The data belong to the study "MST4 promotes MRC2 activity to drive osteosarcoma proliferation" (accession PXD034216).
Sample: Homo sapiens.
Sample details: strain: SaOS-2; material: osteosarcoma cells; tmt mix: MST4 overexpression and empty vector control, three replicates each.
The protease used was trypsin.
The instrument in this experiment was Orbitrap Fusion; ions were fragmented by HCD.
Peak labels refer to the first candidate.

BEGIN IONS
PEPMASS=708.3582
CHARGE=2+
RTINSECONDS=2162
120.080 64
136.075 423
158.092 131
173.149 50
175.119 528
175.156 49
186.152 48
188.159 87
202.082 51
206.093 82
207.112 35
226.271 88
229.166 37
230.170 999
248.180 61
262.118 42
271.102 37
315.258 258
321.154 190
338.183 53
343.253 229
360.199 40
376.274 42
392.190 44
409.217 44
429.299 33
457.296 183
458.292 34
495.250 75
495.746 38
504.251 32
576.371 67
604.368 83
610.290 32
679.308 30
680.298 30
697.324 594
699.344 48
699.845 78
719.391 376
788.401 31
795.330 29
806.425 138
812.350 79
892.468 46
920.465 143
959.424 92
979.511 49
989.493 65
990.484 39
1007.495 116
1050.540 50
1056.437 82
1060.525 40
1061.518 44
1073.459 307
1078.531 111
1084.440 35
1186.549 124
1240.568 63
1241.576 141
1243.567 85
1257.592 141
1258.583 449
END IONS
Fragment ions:
175.119	y(1)
338.183	y(2)
409.217	y(3)
610.290	y(5)
697.324	y(6)
812.350	y(7)
959.424	y(8)
1073.459	y(9)
343.253	b(1)
457.296	b(2)
604.368	b(3)
719.391	b(4)
806.425	b(5)
920.465	b(6)
1007.495	b(7)
1078.531	b(8)
158.092	y(1)-NH3
321.154	y(2)-NH3
392.190	y(3)-NH3
679.308	y(6)-H2O
680.298	y(6)-NH3
795.330	y(7)-NH3
1056.437	y(9)-NH3
788.401	b(5)-H2O
989.493	b(7)-H2O
1060.525	b(8)-H2O
1061.518	b(8)-NH3
315.258	a(1)
429.299	a(2)
576.371	a(3)
892.468	a(6)
1050.540	a(8)
699.344	p-H2O++
699.845	p-NH3++
202.082	internal SN
262.118	internal NF
120.080	immonium F
136.075	immonium Y
230.170	intact tag
Proposed sequence: (tmt)-INFDSNSAYR
Probability correct: 99%
Share of listed intensity explained: 75%
Bond coverage: 9 of 9
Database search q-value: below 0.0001
Order not fixed by the main ion series: none